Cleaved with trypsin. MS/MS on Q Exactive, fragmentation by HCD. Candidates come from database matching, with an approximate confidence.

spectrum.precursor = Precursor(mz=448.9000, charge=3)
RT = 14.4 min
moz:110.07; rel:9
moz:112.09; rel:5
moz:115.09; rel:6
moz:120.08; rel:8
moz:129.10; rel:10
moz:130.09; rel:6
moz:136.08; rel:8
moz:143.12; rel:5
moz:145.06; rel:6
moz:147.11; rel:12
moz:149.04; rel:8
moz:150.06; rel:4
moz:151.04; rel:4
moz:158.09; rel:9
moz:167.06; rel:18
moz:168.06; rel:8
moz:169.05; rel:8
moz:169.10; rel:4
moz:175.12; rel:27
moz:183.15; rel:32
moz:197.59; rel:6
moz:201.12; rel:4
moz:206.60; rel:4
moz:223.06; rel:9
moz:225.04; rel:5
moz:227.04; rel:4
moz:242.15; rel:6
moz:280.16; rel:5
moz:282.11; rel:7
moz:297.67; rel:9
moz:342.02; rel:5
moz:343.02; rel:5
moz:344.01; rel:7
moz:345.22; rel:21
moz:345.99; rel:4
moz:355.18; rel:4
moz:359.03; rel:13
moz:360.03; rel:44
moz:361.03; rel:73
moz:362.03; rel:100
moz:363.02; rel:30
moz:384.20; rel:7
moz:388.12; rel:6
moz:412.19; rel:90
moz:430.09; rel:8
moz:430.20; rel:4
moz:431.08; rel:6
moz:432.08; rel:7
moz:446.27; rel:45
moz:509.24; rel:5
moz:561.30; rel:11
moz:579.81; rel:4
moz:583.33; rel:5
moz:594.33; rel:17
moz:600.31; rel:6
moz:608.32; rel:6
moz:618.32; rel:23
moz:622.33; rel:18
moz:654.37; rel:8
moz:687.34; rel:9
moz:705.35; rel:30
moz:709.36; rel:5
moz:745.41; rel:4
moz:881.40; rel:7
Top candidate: EGSRPISGDTGLR (prob. 0.99)
Modifications: none | Molecular formula: C54H93N19O21 | Mass error: -0.9 ppm | Intensity explained: 37% | Cleavages seen: 9 of 12 | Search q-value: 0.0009 | Measured neutral mass: 1343.678 Da
Annotation:
moz:110.07; rel:9; id:none
moz:112.09; rel:5; id:imm R-NH3
moz:115.09; rel:6; id:none
moz:120.08; rel:8; id:none
moz:129.10; rel:10; id:none
moz:130.09; rel:6; id:none
moz:136.08; rel:8; id:none
moz:143.12; rel:5; id:none
moz:145.06; rel:6; id:none
moz:147.11; rel:12; id:none
moz:149.04; rel:8; id:none
moz:150.06; rel:4; id:none
moz:151.04; rel:4; id:none
moz:158.09; rel:9; id:y1-NH3
moz:167.06; rel:18; id:none
moz:168.06; rel:8; id:none
moz:169.05; rel:8; id:none
moz:169.10; rel:4; id:none
moz:175.12; rel:27; id:y1
moz:183.15; rel:32; id:none
moz:197.59; rel:6; id:none
moz:201.12; rel:4; id:none
moz:206.60; rel:4; id:b4-H2O^2+
moz:223.06; rel:9; id:none
moz:225.04; rel:5; id:none
moz:227.04; rel:4; id:none
moz:242.15; rel:6; id:none
moz:280.16; rel:5; id:none
moz:282.11; rel:7; id:none
moz:297.67; rel:9; id:none
moz:342.02; rel:5; id:none
moz:343.02; rel:5; id:none
moz:344.01; rel:7; id:none
moz:345.22; rel:21; id:y3
moz:345.99; rel:4; id:none
moz:355.18; rel:4; id:b7-H2O^2+
moz:359.03; rel:13; id:none
moz:360.03; rel:44; id:none
moz:361.03; rel:73; id:none
moz:362.03; rel:100; id:none
moz:363.02; rel:30; id:none
moz:384.20; rel:7; id:none
moz:388.12; rel:6; id:none
moz:412.19; rel:90; id:b4-H2O
moz:430.09; rel:8; id:none
moz:430.20; rel:4; id:b4
moz:431.08; rel:6; id:none
moz:432.08; rel:7; id:none
moz:446.27; rel:45; id:y4
moz:509.24; rel:5; id:b5-H2O
moz:561.30; rel:11; id:y5
moz:579.81; rel:4; id:y11^2+
moz:583.33; rel:5; id:none
moz:594.33; rel:17; id:none
moz:600.31; rel:6; id:y6-H2O
moz:608.32; rel:6; id:y12^2+
moz:618.32; rel:23; id:y6
moz:622.33; rel:18; id:b6-H2O
moz:654.37; rel:8; id:none
moz:687.34; rel:9; id:y7-H2O
moz:705.35; rel:30; id:y7
moz:709.36; rel:5; id:b7-H2O
moz:745.41; rel:4; id:none
moz:881.40; rel:7; id:b9-H2O